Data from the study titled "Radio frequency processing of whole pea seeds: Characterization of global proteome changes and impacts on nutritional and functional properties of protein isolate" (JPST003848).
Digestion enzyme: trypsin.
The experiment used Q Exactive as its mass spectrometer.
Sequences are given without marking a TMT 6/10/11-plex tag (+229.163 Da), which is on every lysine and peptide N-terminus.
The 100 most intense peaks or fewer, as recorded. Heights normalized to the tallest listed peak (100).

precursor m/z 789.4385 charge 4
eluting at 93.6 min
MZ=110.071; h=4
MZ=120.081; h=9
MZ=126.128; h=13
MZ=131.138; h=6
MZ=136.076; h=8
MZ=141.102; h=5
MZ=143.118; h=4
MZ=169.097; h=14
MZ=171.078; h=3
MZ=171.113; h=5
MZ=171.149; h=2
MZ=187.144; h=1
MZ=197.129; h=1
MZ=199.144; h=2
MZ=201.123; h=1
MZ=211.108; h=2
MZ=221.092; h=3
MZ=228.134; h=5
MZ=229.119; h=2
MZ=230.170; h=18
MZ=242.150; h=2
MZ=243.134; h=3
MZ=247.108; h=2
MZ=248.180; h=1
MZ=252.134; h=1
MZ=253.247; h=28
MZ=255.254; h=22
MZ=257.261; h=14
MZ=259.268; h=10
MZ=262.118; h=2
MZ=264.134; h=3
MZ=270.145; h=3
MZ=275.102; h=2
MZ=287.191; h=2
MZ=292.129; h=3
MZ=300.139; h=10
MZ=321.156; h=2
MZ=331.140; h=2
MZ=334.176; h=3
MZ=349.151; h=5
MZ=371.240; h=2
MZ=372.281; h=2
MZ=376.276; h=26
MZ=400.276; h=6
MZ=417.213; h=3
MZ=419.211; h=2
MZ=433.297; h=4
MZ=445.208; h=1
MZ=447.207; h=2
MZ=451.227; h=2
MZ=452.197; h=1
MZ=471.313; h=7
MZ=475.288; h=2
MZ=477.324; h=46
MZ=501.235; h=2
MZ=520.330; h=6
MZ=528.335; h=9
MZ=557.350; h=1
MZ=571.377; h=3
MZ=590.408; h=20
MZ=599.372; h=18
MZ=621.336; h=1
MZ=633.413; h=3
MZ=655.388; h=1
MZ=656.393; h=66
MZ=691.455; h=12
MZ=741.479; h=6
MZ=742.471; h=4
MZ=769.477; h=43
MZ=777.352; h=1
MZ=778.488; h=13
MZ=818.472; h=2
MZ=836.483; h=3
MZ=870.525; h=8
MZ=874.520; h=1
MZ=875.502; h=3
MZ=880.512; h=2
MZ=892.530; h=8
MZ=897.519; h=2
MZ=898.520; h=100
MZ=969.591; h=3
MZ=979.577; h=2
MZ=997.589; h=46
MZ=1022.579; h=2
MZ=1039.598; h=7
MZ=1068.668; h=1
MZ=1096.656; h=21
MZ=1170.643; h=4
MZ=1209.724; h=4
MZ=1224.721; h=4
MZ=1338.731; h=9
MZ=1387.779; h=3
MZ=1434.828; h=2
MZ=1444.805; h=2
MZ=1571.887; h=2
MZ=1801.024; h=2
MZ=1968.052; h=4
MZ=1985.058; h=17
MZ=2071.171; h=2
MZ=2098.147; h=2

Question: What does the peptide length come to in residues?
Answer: Peptide length = 27 residues.

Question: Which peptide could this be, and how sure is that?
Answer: GLAGAGLEVVQYGLASTPAMFNSTLTK, 99%

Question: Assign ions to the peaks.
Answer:
898.520  b8+
656.393  b6+
997.589  b9+
477.324  y2+
769.477  b7+
376.276  y1+
1096.656  b10+
590.408  y3+
230.170  whole tag
599.372  b5+
169.097  int. PA
778.488  y5+
126.128  reporter ion
691.455  y4+
300.139  int. PAM
120.081  immonium F
528.335  b4+
1338.731  y10+
892.530  y6+
870.525  a8+
136.076  immonium Y
1039.598  y7+
471.313  b3+
131.138  reporter ion
741.479  a7+
400.276  b2+
349.151  int. QYG
228.134  int. VQ
171.113  int. GL
141.102  int. PA-CO
1224.721  b11+
143.118  int. GL-CO
1170.643  y8+
1968.052  b19-NH3+
292.129  int. QY
270.145  int. TPA
571.377  a5+
969.591  a9+
1387.779  b12+
243.134  int. LE
334.176  int. YGL
221.092  int. YG
875.502  y6-NH3+
264.134  int. QY-CO
199.144  int. VV
171.149  int. VV-CO
447.207  int. PAMF
979.577  b9-H2O+
287.191  b1+
1022.579  y7-NH3+
372.281  a2+
262.118  int. FN
229.119  int. EV
242.150  int. LAG
880.512  b8-H2O+
1444.805  b13+
211.108  int. EV-H2O
252.134  int. TPA-H2O
874.520  y6-H2O+
201.123  int. EV-CO
621.336  y9++
1068.668  a10+

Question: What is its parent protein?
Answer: phosphoglucomutase (alpha-D-glucose-1,6-bisphosphate-dependent) (KIW84_064953, A0A9D5A9R0, Pisum sativum), residues 167 to 193.